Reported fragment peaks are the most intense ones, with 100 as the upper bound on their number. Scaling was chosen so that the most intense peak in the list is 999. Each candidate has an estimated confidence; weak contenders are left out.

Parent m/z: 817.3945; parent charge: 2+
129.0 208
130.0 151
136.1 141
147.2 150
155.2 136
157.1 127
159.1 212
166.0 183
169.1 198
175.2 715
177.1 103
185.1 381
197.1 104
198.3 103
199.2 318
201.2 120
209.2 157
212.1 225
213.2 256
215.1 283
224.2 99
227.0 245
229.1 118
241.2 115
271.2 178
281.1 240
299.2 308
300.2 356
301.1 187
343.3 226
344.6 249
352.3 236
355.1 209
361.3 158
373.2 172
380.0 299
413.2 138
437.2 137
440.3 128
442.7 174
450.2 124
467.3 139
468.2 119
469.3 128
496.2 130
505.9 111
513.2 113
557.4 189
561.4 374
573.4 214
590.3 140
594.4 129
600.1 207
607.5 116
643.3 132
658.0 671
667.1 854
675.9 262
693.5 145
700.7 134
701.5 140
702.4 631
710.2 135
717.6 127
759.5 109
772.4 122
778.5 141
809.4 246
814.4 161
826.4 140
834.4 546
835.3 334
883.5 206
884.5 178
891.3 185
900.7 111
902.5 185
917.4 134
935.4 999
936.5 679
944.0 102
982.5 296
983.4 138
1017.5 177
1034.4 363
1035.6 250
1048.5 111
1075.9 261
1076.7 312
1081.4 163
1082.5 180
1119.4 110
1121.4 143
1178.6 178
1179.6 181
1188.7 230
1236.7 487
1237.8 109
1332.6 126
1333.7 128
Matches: {"VDSPGGSVTGSETVWR": "near certain, 99%"}
Bond coverage: 9 of 15
Protein match: Signal peptide peptidase SppA, 67K type (sppA, A0QSH0)
Protein's organism: Mycolicibacterium smegmatis
Measured neutral mass: 1632.774 Da
Order not shown by the fragments: V1-D2, P4-G5, G10-V14
Ions assigned: 157.1 (y1-H2O), 159.1 (immonium W), 175.2 (y1), 197.1 (b2-H2O), 215.1 (b2), 361.3 (y2), 513.2 (b6), 561.4 (y4 or y10 2+), 600.1 (b7), 667.1 (y13 2+), 834.4 (y7), 835.3 (y7 13C), 917.4 (y8-H2O), 935.4 (y8), 936.5 (y8 13C), 1017.5 (y9-NH3), 1034.4 (y9), 1035.6 (y9 13C), 1178.6 (y11), 1332.6 (y13), 1333.7 (y13 13C)

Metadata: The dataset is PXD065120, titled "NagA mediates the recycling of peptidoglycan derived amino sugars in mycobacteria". The sample was sourced from Mycolicibacterium smegmatis. The sample: material: whole cells; medium: Middlebrook 7H9; time: mid-exponential phase (OD600 0.8); genotype: nagA deletion mutant. Proteins were subjected to digestion with trypsin. The mass spectrometer was Orbitrap Fusion. MS2 resolution: low (0.5 m/z tolerance).